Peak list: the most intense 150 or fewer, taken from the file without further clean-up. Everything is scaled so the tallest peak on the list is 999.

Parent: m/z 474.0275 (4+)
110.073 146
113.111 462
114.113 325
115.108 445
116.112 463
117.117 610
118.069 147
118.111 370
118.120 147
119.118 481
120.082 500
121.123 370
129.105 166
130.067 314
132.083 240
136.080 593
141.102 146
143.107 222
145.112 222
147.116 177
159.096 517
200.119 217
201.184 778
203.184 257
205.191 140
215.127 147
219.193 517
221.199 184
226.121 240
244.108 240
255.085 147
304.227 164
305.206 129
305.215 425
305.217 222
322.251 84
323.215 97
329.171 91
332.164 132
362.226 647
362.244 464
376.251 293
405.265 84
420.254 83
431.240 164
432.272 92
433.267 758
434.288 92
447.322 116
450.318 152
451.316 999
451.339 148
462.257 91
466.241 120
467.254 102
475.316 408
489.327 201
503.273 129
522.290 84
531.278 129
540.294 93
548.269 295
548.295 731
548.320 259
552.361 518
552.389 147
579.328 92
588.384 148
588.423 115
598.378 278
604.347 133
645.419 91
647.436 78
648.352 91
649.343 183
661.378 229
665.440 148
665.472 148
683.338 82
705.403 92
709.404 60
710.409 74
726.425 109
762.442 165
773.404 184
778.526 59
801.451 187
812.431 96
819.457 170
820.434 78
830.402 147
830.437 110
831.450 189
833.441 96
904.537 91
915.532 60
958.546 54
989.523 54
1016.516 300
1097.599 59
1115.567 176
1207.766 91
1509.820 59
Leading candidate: (+304.21)-QDPQGWVILTK(+304.21) (prob. 99%)
Modifications: an iTRAQ 8-plex tag on the N-terminus and an iTRAQ 8-plex tag on K11; Theoretical neutral mass: 1892.0981 Da; Backbone bonds with an ion: 9 of 10; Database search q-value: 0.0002; Precursor neutral mass: 1892.081 Da
Interpreted peaks:
| m/z | ion |
|---|---|
| 113.111 | reporter ion |
| 114.113 | reporter ion |
| 115.108 | reporter ion |
| 116.112 | reporter ion |
| 117.117 | reporter ion |
| 118.111 | reporter ion |
| 118.120 | reporter ion |
| 119.118 | reporter ion |
| 405.265 | a1 |
| 433.267 | b1 |
| 434.288 | y1-NH3 |
| 451.316 | y1 |
| 548.295 | b2 |
| 552.361 | y2 |
| 647.436 | y3-H2O |
| 665.440 | y3 |
| 773.404 | b4 |
| 778.526 | y4 |
| 830.437 | b5 |
| 1016.516 | b6 |
| 1115.567 | b7 |

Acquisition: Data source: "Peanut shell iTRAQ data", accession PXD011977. Organism of origin: Arachis hypogaea. Experimental condition: run type: fraction series; material: shell; extract: high-pH reversed-phase peptide fraction; itraq channels: mixed treatment conditions. Protease: trypsin. The data come from TripleTOF 5600.